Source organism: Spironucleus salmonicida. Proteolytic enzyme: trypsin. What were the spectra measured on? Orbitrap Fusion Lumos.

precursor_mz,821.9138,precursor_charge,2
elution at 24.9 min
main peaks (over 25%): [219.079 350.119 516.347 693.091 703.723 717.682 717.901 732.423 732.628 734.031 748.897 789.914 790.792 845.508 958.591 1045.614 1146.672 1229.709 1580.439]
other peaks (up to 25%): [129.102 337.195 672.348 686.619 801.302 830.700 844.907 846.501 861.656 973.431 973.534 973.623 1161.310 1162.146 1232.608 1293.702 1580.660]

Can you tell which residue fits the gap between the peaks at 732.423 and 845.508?
The distance between the peaks is 113.085, which fits the residue mass of leucine or isoleucine (L/I), 113.084.

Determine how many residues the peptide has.
Number of residues: 14.

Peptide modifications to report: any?
Yes, it bears oxidation on M1 and oxidation on M4.

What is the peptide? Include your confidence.
1. M(+15.99)AMM(+15.99)TSIITDLQKK (highly likely, 95%)

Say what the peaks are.
y1-H2O = 129.102, b2 = 219.079, b3 = 350.119, y4 = 516.347, y6 = 732.423, p-CH4SO++ = 789.914, y7 = 845.508, y8 = 958.591, y9 = 1045.614, y10 = 1146.672, y11-CH4SO = 1229.709, y11 = 1293.702

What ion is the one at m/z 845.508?
m/z 845.508 is identified as y7, representing the last 7 residues (ITDLQKK), charge 1+.

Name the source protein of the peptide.
Clathrin heavy chain (SS50377_14164, V6LQ88), residues 1819 to 1832.

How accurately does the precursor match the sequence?
The m/z should be 821.9143 in theory, so the error is -0.6 ppm.

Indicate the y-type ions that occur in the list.
y4, y6, y7, y8, y9, y10 and y11.